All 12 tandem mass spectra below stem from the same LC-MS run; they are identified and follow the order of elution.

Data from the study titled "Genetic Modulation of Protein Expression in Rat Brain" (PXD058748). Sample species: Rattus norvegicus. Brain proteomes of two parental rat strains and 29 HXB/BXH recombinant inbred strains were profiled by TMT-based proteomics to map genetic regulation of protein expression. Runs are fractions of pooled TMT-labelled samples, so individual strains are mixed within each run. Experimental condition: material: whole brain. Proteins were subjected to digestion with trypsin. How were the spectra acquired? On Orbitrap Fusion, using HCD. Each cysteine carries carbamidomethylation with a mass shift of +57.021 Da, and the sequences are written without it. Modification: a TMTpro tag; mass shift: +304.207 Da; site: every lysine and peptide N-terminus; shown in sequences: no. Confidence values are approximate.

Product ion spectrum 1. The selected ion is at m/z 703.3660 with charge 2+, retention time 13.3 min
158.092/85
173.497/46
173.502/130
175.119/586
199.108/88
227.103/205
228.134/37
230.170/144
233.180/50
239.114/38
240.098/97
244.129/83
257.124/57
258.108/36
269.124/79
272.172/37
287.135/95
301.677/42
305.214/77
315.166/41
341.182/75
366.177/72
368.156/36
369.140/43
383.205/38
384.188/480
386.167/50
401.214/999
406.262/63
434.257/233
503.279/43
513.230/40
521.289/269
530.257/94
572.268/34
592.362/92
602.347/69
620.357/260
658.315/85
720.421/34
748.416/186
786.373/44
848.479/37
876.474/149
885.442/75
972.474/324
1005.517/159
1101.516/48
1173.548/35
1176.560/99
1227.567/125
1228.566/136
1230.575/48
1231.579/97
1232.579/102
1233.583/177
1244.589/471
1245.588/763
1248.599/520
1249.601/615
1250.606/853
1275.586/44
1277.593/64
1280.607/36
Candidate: ESVQQEPER
Certainty: 99%
Organism: Rattus norvegicus
Identified fragments: 158.092: y(1)-NH3, 175.119: y(1), 199.108: EP-CO internal, 227.103: EP internal, 228.134: VQ internal, 240.098: QE-H2O internal, 257.124: QQ internal, 258.108: QE internal, 287.135: y(2)-NH3, 305.214: cleaved tag, 315.166: SVQ internal, 368.156: QQE-H2O internal, 383.205: y(3)-H2O, 384.188: y(3)-NH3, 386.167: QQE internal, 401.214: y(3), 406.262: a(1), 434.257: b(1), 503.279: b(2)-H2O, 513.230: y(4)-NH3, 521.289: b(2), 530.257: y(4), 592.362: a(3), 602.347: b(3)-H2O, 620.357: b(3), 658.315: y(5), 720.421: a(4), 748.416: b(4), 786.373: y(6), 848.479: a(5), 876.474: b(5), 885.442: y(7), 972.474: y(8), 1005.517: b(6)

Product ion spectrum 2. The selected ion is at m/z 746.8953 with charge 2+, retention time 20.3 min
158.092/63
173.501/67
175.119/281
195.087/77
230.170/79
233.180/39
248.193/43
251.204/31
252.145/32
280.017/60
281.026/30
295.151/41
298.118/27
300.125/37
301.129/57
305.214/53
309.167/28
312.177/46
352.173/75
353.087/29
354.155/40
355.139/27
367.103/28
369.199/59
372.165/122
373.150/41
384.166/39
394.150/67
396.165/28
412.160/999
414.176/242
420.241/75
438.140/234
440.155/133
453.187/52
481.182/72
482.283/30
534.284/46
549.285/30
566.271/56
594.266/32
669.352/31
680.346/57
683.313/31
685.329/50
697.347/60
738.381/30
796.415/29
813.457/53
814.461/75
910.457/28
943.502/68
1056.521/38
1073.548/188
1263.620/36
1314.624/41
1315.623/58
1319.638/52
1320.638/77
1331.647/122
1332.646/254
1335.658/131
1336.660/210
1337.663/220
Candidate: DNYVNTIGHR
Certainty: 99%
Organism: Rattus norvegicus
Identified fragments: 158.092: y(1)-NH3, 175.119: y(1), 295.151: y(2)-NH3, 305.214: cleaved tag, 312.177: y(2), 352.173: y(3)-NH3, 369.199: y(3), 420.241: b(1), 482.283: y(4), 534.284: b(2), 669.352: a(3), 680.346: y(6)-NH3, 697.347: b(3), 738.381: prec-NH3(2+), 796.415: b(4), 910.457: b(5), 1056.521: y(9)-NH3, 1073.548: y(9)

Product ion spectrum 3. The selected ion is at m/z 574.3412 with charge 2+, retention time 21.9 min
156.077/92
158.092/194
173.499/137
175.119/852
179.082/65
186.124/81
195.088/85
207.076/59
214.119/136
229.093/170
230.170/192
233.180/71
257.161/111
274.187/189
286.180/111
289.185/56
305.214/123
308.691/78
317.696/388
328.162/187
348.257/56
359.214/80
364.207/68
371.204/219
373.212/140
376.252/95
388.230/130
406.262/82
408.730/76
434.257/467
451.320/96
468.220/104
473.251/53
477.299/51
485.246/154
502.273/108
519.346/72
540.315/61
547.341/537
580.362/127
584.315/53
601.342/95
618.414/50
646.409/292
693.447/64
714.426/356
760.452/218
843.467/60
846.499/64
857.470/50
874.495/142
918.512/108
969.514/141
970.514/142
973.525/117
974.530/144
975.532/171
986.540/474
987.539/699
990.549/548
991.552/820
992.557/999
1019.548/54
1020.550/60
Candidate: EIVNNVR
Certainty: 99%
Organism: Rattus norvegicus
Identified fragments: 158.092: y(1)-NH3, 175.119: y(1), 257.161: y(2)-NH3, 274.187: y(2), 305.214: cleaved tag, 328.162: VNN internal, 371.204: y(3)-NH3, 388.230: y(3), 406.262: a(1), 434.257: b(1), 485.246: y(4)-NH3, 502.273: y(4), 519.346: a(2), 547.341: b(2), 584.315: y(5)-NH3, 601.342: y(5), 618.414: a(3), 646.409: b(3), 714.426: y(6), 760.452: b(4), 846.499: a(5), 857.470: b(5)-NH3, 874.495: b(5)

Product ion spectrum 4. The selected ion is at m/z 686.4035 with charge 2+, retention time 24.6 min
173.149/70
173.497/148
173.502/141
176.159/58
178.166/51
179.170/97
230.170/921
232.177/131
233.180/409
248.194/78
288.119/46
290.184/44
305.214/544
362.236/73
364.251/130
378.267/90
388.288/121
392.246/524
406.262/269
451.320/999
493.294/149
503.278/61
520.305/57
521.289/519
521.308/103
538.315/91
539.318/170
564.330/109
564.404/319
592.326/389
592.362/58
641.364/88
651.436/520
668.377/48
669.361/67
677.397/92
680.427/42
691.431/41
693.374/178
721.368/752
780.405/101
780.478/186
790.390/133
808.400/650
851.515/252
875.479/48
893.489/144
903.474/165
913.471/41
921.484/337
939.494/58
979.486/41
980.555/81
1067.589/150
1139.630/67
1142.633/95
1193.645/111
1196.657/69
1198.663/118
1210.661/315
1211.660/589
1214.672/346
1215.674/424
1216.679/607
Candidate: SEAESLK
Certainty: 99%
Organism: Rattus norvegicus
Identified fragments: 288.119: AES internal, 305.214: cleaved tag, 364.251: a(1), 392.246: b(1), 451.320: y(1), 493.294: a(2), 503.278: b(2)-H2O, 521.289: b(2), 564.330: a(3), 564.404: y(2), 592.326: b(3), 651.436: y(3), 677.397: prec-H2O(2+), 693.374: a(4), 721.368: b(4), 780.405: a(5), 780.478: y(4), 790.390: b(5)-H2O, 808.400: b(5), 851.515: y(5), 893.489: a(6), 903.474: b(6)-H2O, 921.484: b(6), 980.555: y(6)

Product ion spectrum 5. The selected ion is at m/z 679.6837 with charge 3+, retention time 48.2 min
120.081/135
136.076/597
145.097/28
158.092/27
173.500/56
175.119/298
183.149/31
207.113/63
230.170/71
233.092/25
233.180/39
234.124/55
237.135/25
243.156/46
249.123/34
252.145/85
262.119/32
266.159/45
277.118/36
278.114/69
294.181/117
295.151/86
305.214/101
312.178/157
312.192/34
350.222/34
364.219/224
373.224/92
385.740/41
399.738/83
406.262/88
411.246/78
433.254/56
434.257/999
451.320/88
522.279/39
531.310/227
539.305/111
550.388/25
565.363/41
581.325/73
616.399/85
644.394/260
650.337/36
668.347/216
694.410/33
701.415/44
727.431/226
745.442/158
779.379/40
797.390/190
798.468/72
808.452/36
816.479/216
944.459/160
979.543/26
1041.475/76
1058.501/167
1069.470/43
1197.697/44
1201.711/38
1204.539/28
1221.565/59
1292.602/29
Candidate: EPLTAYNFEEQVHR
Certainty: 99%
Identified fragments: 120.081: immonium F, 136.076: immonium Y, 158.092: y(1)-NH3, 175.119: y(1), 234.124: NF-CO internal, 237.135: VH internal, 249.123: FE-CO internal, 262.119: NF internal, 277.118: FE internal, 278.114: YN internal, 294.181: PLT-H2O internal, 295.151: y(2)-NH3, 305.214: cleaved tag, 312.178: y(2), 312.192: PLT internal, 406.262: a(1), 411.246: y(3), 434.257: b(1), 522.279: y(4)-NH3, 531.310: b(2), 539.305: y(4), 616.399: a(3), 644.394: b(3), 650.337: y(5)-H2O, 668.347: y(5), 727.431: b(4)-H2O, 745.442: b(4), 779.379: y(6)-H2O, 797.390: y(6), 798.468: b(5)-H2O, 816.479: b(5), 944.459: y(7), 979.543: b(6), 1041.475: y(8)-NH3, 1058.501: y(8), 1204.539: y(9)-NH3, 1221.565: y(9), 1292.602: y(10)

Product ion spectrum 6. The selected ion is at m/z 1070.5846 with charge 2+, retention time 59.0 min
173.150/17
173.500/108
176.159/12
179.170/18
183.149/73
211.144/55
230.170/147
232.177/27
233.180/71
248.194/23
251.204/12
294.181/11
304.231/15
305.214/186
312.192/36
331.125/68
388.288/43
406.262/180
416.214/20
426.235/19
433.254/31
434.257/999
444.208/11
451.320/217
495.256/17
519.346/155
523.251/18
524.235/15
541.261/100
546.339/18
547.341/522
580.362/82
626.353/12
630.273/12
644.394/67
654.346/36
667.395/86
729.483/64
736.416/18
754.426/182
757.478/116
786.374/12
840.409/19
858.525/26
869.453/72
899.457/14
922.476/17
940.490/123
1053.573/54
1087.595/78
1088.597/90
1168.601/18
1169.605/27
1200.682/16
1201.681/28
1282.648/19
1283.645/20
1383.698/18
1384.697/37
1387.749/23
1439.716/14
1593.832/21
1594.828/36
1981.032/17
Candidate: ELPITNDIADSSEK
Certainty: 99%
Identified fragments: 183.149: LP-CO internal, 211.144: LP internal, 294.181: PIT-H2O internal, 305.214: cleaved tag, 312.192: PIT internal, 331.125: TND internal, 406.262: a(1), 426.235: PITN internal, 434.257: b(1), 444.208: ITND internal, 451.320: y(1), 519.346: a(2), 541.261: PITND internal, 547.341: b(2), 580.362: y(2), 644.394: b(3), 654.346: PITNDI internal, 667.395: y(3), 729.483: a(4), 736.416: y(4)-H2O, 754.426: y(4), 757.478: b(4), 858.525: b(5), 869.453: y(5), 922.476: y(6)-H2O, 940.490: y(6), 1053.573: y(7), 1087.595: b(7), 1088.597: b(7) 13C, 1168.601: y(8), 1200.682: b(8), 1282.648: y(9), 1283.645: y(9) 13C, 1383.698: y(10), 1593.832: y(12), 1594.828: y(12) 13C

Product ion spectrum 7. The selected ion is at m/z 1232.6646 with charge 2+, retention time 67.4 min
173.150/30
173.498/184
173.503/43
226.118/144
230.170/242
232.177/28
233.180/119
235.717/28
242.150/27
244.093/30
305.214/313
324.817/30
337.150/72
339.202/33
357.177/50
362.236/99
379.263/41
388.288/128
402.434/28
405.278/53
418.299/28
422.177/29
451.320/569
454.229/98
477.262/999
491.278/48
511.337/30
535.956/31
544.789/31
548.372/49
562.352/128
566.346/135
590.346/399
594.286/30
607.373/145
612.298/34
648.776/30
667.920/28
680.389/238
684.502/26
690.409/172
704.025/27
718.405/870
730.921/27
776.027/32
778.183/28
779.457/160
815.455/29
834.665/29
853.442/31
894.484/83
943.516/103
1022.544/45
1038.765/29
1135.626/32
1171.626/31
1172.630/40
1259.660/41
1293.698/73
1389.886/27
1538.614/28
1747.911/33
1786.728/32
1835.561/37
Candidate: GDIQPQLDSALQDVNDK
Certainty: 99%
Identified fragments: 226.118: QP internal, 242.150: IQ internal, 244.093: QD internal, 305.214: cleaved tag, 339.202: IQP internal, 357.177: DIQ internal, 362.236: b(1), 451.320: y(1), 454.229: DIQP internal, 477.262: b(2), 562.352: a(3), 566.346: y(2), 590.346: b(3), 612.298: PQLDSA internal, 680.389: y(3), 690.409: a(4), 718.405: b(4), 779.457: y(4), 815.455: b(5), 894.484: y(5), 943.516: b(6), 1022.544: y(6), 1135.626: y(7), 1171.626: b(8), 1172.630: b(8) 13C, 1293.698: y(9)

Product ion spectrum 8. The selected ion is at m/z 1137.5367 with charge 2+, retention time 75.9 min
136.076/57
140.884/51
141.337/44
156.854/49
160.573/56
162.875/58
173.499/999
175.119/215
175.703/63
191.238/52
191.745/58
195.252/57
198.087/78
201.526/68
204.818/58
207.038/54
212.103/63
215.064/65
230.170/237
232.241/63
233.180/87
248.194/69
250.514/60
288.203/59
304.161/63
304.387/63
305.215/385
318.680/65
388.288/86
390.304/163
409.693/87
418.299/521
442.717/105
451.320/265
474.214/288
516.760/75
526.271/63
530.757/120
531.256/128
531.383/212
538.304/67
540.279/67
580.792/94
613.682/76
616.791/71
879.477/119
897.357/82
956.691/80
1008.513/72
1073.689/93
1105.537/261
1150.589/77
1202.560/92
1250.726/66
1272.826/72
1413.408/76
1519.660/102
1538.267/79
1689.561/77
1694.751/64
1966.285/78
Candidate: LLCGMEAAVQASCM[Oxidation]QER
Certainty: 99%
Organism: Rattus norvegicus
Identified fragments: 175.119: y(1), 304.161: y(2), 305.215: cleaved tag, 390.304: a(1), 418.299: b(1), 531.383: b(2), 879.477: b(5), 897.357: y(7), 1008.513: b(6), 1105.537: prec-CH4SO(2+), 1150.589: b(8), 1202.560: y(11)-CH4SO, 1519.660: y(14)-CH4SO

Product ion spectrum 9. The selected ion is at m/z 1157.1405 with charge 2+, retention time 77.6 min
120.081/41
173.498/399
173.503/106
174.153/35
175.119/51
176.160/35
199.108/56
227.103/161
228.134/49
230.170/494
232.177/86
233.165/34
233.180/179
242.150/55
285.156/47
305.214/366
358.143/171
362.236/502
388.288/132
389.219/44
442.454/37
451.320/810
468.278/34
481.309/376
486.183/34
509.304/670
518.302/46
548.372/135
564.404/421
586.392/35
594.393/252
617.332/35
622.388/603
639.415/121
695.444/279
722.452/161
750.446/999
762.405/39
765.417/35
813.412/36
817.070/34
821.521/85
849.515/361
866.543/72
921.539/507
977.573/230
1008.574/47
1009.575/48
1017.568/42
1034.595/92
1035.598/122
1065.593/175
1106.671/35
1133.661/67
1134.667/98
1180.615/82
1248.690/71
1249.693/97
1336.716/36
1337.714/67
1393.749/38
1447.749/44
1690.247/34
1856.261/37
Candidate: GFLQVQGVDGSPEMLK
Certainty: 99%
Organism: Rattus norvegicus
Identified fragments: 120.081: immonium F, 199.108: PE-CO internal, 227.103: PE internal, 228.134: QV internal, 242.150: LQ internal, 285.156: VQG internal, 305.214: cleaved tag, 358.143: PEM internal, 362.236: b(1), 389.219: FLQ internal, 451.320: y(1), 481.309: a(2), 509.304: b(2), 564.404: y(2), 594.393: a(3), 622.388: b(3), 695.444: y(3), 722.452: a(4), 750.446: b(4), 821.521: a(5), 849.515: b(5), 921.539: y(5), 977.573: b(6), 1008.574: y(6), 1009.575: y(6) 13C, 1017.568: b(7)-NH3, 1034.595: b(7), 1065.593: y(7), 1133.661: b(8), 1180.615: y(8), 1248.690: b(9), 1249.693: b(9) 13C, 1336.716: y(10), 1447.749: y(11)-NH3

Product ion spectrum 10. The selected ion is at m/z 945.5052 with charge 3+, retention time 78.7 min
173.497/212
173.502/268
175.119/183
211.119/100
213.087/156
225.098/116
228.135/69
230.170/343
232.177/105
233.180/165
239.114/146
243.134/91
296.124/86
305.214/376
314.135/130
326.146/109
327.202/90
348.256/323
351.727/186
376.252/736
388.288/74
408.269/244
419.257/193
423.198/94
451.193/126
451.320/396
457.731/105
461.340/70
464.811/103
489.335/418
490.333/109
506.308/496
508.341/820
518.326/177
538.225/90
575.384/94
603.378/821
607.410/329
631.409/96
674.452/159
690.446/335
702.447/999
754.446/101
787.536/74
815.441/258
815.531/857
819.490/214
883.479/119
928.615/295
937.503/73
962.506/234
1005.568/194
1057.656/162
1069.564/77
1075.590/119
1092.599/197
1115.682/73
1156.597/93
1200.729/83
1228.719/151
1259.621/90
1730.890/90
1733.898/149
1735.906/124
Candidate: AINVLLEGNPDTHSWEM[Oxidation]VGK
Certainty: 99%
Organism: Rattus norvegicus
Identified fragments: 211.119: TH-CO internal, 213.087: PD internal, 225.098: HS internal, 228.135: IN internal, 239.114: TH internal, 243.134: LE internal, 296.124: PDT-H2O internal, 305.214: cleaved tag, 314.135: PDT internal, 326.146: THS internal, 327.202: INV internal, 348.256: a(1), 376.252: b(1), 451.193: PDTH internal, 451.320: y(1), 461.340: a(2), 489.335: b(2), 490.333: y(2)-H2O, 508.341: y(2), 538.225: PDTHS internal, 575.384: a(3), 603.378: b(3), 607.410: y(3), 674.452: a(4), 690.446: y(4)-CH4SO, 702.447: b(4), 754.446: y(4), 787.536: a(5), 815.531: b(5), 819.490: y(5)-CH4SO, 883.479: y(5), 928.615: b(6), 1005.568: y(6)-CH4SO, 1057.656: b(7), 1069.564: y(6), 1092.599: y(7)-CH4SO, 1156.597: y(7), 1200.729: a(9), 1228.719: b(9)
Apparently also in the isolation window: NVLCGNIPPDLFAR (2+, m/z 945.51): 175.119: y(1), 506.308: y(4), 518.326: b(2), 631.409: b(3), 815.441: y(7), 962.506: b(6), 1075.590: b(7), 1259.621: y(11)

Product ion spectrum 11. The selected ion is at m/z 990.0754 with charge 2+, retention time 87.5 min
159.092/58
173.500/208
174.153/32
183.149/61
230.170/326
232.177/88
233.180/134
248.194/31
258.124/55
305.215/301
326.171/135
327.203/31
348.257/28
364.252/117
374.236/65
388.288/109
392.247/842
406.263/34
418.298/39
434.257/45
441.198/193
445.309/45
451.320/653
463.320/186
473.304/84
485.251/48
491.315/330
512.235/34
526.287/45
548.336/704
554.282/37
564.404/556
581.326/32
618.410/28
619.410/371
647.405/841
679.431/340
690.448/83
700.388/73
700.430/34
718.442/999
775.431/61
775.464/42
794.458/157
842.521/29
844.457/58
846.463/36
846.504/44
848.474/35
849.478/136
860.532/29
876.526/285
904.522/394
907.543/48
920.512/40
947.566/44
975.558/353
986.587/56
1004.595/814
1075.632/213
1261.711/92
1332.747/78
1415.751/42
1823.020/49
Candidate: LEPM[Oxidation]IAPDLDLK
Certainty: 90%
Runners-up: LEPM[Oxidation]IAPLDDLK (prob. 5%)
The peaks leave doubt about the order of one residue pair.
Organism: Rattus norvegicus
Identified fragments, assuming the first: 305.215: cleaved tag, 326.171: PDL internal, 418.298: b(1), 441.198: PDLD internal, 451.320: y(1), 554.282: PDLDL internal, 564.404: y(2), 679.431: y(3), 904.522: b(5), 907.543: y(5), 975.558: b(6), 986.587: y(6)-H2O, 1004.595: y(6), 1075.632: y(7), 1415.751: b(10)

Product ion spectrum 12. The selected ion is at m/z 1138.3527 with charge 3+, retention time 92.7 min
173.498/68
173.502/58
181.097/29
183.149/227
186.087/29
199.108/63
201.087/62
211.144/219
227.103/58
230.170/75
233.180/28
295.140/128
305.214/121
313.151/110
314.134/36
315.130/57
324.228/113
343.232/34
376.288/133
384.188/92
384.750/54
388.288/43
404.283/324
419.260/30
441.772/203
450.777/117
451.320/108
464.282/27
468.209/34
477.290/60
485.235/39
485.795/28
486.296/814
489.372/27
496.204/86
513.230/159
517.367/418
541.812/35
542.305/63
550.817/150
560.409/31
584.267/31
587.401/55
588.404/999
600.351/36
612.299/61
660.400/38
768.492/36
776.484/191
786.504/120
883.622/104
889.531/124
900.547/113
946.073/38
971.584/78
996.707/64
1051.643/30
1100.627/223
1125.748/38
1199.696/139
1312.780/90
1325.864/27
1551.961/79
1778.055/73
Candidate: VIAPTNAEVLPILPEPESLELKK
Certainty: 99%
Organism: Rattus norvegicus
Identified fragments: 181.097: PT-H2O internal, 183.149: LP-CO internal, 186.087: NA internal, 199.108: PT internal, 201.087: AE internal, 211.144: LP internal, 227.103: PE internal, 295.140: PTN-H2O internal, 305.214: cleaved tag, 313.151: PTN internal, 314.134: PES internal, 315.130: NAE internal, 324.228: LPI internal, 376.288: a(1), 384.188: APTN internal, 404.283: b(1), 451.320: y(1), 489.372: a(2), 513.230: PTNAE internal, 517.367: b(2), 560.409: a(3), 588.404: b(3), 612.299: PTNAEV internal, 768.492: b(5)-H2O, 776.484: y(8)(2+), 786.504: b(5), 883.622: y(2), 889.531: y(10)(2+), 900.547: b(6), 946.073: y(11)(2+), 971.584: b(7), 996.707: y(3), 1100.627: b(8), 1125.748: y(4), 1199.696: b(9), 1312.780: b(10), 1325.864: y(6), 1551.961: y(8), 1778.055: y(10)